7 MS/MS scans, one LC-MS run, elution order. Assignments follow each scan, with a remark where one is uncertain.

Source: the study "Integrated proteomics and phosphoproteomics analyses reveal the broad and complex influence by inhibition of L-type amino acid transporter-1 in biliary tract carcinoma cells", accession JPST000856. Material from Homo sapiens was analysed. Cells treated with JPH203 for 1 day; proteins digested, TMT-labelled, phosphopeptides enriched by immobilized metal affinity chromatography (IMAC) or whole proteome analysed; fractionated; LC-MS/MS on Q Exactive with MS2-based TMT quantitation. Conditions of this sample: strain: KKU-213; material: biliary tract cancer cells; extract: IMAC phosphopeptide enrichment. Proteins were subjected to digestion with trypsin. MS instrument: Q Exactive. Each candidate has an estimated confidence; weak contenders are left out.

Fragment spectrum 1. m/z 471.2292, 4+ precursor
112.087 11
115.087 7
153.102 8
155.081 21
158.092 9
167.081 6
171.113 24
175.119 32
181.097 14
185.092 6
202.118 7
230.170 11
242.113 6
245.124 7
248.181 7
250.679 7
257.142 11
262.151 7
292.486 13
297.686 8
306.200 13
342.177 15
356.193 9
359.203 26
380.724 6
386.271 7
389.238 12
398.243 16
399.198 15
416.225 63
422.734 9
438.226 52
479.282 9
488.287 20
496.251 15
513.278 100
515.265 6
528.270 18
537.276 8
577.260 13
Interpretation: [+229.1629]-RRS[+79.9663]PS[+79.9663]PTPTPGPSR, probability 0.75 or [+229.1629]-RRS[+79.9663]PSPT[+79.9663]PTPGPSR, probability 0.20
Protein match: Histone H3-like centromeric protein A (CENPA, P49450); Neutral mass: 1880.888 Da
Identified fragments, assuming the first:
ion	m/z
Imm-R-NH3	112.09
int(PG)	155.08
y1-NH3	158.09
int(PS-H2O)	167.08
y1	175.12
int(PS)	185.09
intact tag	230.17
int(GPS)	242.11
y2-NH3	245.12
y5(2+)	257.14
y2	262.15
b3-H3PO4(2+)	306.20
y3-NH3	342.18
y7(2+)	356.19
y3	359.20
b1	386.27
y4-NH3	399.20
y4	416.23
b5-H3PO4(2+)	438.23
y5-NH3	496.25
y5	513.28
b7-H3PO4(2+)	537.28
b7-H2O(2+)	577.26

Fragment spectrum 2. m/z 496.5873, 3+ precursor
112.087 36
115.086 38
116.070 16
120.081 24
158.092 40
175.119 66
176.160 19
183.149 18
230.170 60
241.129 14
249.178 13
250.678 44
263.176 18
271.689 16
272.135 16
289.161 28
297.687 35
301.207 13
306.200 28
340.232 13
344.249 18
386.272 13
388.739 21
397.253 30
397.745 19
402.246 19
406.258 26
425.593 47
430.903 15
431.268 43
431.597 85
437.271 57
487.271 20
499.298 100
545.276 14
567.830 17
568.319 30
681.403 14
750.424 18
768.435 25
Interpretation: [+229.1629]-RRS[+79.9663]LS[+79.9663]PLGGR, probability 0.99
Monoisotopic mass: 1486.7374 Da; Mass error: +1.8 ppm; Protein match: Cyclin-dependent kinase 13 (CDK13, Q14004); Neutral mass: 1486.740 Da
Identified fragments:
ion	m/z
Imm-R-NH3	112.09
y1-NH3	158.09
y1	175.12
intact tag	230.17
b2-NH3(2+)	263.18
b2(2+)	271.69
y3-NH3	272.14
y3	289.16
b3-H3PO4(2+)	306.20
b1	386.27
y4	402.25
y5	499.30
y6-H3PO4	568.32
y7-H3PO4	681.40

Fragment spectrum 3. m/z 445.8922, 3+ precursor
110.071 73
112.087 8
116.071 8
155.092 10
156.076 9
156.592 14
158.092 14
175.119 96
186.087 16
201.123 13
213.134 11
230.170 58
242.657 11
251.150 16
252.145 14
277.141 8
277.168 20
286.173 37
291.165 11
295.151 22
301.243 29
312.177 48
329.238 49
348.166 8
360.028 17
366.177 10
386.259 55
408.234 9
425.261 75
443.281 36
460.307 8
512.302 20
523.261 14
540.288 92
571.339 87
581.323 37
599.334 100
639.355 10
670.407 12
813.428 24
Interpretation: [+229.1629]-VGGSS[+79.9663]VDLHR, probability 0.50 or [+229.1629]-VGGS[+79.9663]SVDLHR, probability 0.45
Protein match: Catenin delta-1 (CTNND1, O60716); Neutral mass: 1334.655 Da
Identified fragments, assuming the first:
ion	m/z
Imm-H	110.07
Imm-R-NH3	112.09
y2(2+)	156.59
y1-NH3	158.09
y1	175.12
y3(2+)	213.13
intact tag	230.17
int(LH)	251.15
y2-NH3	295.15
a1	301.24
y2	312.18
b1	329.24
int(DLH)	366.18
b2	386.26
y3-NH3	408.23
y3	425.26
b3	443.28
b4-H2O	512.30
y4-NH3	523.26
y4	540.29
b5-H3PO4	599.33
y5	639.36
b7-H3PO4	813.43

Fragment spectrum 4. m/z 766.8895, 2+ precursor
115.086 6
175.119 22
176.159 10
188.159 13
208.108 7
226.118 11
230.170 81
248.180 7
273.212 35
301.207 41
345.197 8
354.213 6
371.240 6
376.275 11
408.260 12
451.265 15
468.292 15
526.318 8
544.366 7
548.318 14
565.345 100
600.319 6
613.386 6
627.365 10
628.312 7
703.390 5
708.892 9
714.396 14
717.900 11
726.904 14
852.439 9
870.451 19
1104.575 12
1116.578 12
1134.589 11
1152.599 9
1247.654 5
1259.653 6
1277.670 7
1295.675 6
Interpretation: [+229.1629]-APQTSSS[+79.9663]PPPVR, probability 0.90 or [+229.1629]-APQTSS[+79.9663]SPPPVR, probability 0.10
Monoisotopic mass: 1531.7599 Da; Mass error: +3.0 ppm; Protein match: Serine/arginine repetitive matrix protein 1 (SRRM1, Q8IYB3); Neutral mass: 1531.764 Da
Identified fragments, assuming the first:
ion	m/z
y1	175.12
int(PQ)	226.12
intact tag	230.17
a1	273.21
b1	301.21
y3-NH3	354.21
y3	371.24
y4-NH3	451.27
y4	468.29
b3	526.32
y5-NH3	548.32
y5	565.35
b4	627.37
b5	714.40
prec-H3PO4(2+)	717.90
b7-H3PO4	870.45
y11-H3PO4	1134.59

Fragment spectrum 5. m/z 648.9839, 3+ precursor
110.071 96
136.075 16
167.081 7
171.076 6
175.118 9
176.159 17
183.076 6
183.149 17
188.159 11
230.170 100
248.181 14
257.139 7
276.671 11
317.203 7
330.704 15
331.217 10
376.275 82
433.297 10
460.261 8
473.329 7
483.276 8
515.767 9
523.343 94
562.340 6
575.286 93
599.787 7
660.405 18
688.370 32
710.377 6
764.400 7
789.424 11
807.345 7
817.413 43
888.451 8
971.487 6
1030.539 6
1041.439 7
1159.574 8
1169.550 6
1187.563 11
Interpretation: [+229.1629]-TEDLEAT[+79.9663]SEHFK[+229.1629], probability 0.55 or [+229.1629]-TEDLEATS[+79.9663]EHFK[+229.1629], probability 0.40
Protein match: Vesicle-associated membrane protein 8 (VAMP8, Q9BV40); Neutral mass: 1943.930 Da
Identified fragments, assuming the first:
ion	m/z
Imm-H	110.07
intact tag	230.17
y3(2+)	330.70
b1	331.22
y1	376.28
b2	460.26
y2	523.34
b3	575.29
y3	660.41
b4	688.37
b5	817.41
b6	888.45
b7-H3PO4	971.49
b9-H3PO4	1187.56

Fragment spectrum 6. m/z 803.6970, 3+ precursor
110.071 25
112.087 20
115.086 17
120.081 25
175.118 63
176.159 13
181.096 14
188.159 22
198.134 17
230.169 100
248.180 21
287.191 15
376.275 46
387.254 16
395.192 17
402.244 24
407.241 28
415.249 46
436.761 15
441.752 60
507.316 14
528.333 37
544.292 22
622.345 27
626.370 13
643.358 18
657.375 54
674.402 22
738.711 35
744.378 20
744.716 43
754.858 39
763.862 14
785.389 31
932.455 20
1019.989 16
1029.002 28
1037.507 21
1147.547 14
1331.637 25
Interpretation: [+229.1629]-GQLERS[+79.9663]PSGSAFGS[+79.9663]QENLR, probability 0.99
Monoisotopic mass: 2408.0726 Da; Mass error: -1.4 ppm; Protein match: Isoform 2 of Dedicator of cytokinesis protein 7 (DOCK7, Q96N67-2); Neutral mass: 2408.069 Da
Identified fragments:
ion	m/z
Imm-R-NH3	112.09
Imm-F	120.08
y1	175.12
intact tag	230.17
b1	287.19
a2	387.25
y3	402.24
b5(2+)	407.24
b2	415.25
b6-H3PO4(2+)	441.75
b3	528.33
b4	657.38
b12-H2O(2+)	754.86
b12(2+)	763.86
y7-H3PO4	785.39
y8-H3PO4	932.46
y13-H3PO4	1331.64

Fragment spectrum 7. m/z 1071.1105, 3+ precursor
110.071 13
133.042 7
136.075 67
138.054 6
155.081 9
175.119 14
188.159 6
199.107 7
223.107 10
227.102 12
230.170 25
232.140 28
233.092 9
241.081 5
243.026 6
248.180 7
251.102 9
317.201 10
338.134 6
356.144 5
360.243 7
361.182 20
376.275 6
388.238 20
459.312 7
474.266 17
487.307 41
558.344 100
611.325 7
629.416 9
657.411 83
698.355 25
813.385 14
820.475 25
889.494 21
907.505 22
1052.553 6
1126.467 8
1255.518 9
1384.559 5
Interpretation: [+229.1629]-SAVAVYSYSC[+57.0215]EGPEEES[+79.9663]EDDSHLEGR, probability 0.98
Monoisotopic mass: 3210.3176 Da; Mass error: -2.5 ppm; Protein match: Alpha-ketoglutarate-dependent dioxygenase FTO (FTO, Q9C0B1); Neutral mass: 3210.310 Da
Identified fragments:
ion	m/z
Imm-H	110.07
Imm-C(cam)	133.04
Imm-Y	136.08
int(GP)	155.08
y1	175.12
int(PE-CO)	199.11
int(YS-CO)	223.11
int(PE)	227.10
intact tag	230.17
y2	232.14
int(YS-H2O)	233.09
int(YS)	251.10
b1	317.20
int(SYS)	338.13
int(PEE)	356.14
a2	360.24
y3	361.18
b2	388.24
a3	459.31
y4	474.27
b3	487.31
b4	558.34
y5	611.33
a5	629.42
b5	657.41
y6	698.36
y7	813.39
b6	820.48
b7-H2O	889.49
b7	907.51
b8-H2O	1052.55
y10-H3PO4	1126.47
y11-H3PO4	1255.52
y12-H3PO4	1384.56